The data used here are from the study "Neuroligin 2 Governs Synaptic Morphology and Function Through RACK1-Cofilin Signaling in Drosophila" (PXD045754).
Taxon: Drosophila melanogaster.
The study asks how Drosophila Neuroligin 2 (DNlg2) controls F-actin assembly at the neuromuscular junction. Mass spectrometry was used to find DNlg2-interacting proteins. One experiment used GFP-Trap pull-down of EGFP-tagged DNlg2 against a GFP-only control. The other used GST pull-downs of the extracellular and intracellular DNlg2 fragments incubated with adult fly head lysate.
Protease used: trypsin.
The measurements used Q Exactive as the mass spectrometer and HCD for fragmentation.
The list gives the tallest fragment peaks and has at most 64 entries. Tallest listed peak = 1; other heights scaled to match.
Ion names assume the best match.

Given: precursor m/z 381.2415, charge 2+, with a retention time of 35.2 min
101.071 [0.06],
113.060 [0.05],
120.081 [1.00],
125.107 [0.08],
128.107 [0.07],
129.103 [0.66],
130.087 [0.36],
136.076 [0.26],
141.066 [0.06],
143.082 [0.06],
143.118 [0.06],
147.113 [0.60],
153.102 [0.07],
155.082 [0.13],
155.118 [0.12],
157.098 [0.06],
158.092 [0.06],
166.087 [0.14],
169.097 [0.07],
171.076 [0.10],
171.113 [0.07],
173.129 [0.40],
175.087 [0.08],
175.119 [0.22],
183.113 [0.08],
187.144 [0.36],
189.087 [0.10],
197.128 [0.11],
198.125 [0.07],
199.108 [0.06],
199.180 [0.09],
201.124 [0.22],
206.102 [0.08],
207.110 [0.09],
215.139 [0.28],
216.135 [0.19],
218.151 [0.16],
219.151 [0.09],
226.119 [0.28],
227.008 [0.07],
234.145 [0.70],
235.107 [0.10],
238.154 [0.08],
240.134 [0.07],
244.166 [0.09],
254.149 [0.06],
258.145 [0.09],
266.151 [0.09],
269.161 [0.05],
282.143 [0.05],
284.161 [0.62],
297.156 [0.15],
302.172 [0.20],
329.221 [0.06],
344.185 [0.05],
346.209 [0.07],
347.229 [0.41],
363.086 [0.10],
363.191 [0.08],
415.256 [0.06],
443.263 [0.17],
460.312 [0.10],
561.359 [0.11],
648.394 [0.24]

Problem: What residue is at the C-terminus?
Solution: Lysine [K].

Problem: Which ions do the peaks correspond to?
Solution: 147.113: y_1, 234.145: y_2, 347.229: y_3, 460.312: y_4, 561.359: y_5, 648.394: y_6, 201.124: b_2, 302.172: b_3, 415.256: b_4, 129.103: y_1-H2O, 130.087: y_1-NH3, 216.135: y_2-H2O, 329.221: y_3-H2O, 183.113: b_2-H2O, 284.161: b_3-H2O, 173.129: a_2

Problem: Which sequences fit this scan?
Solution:
1. LSTLLSK [secure, 99%]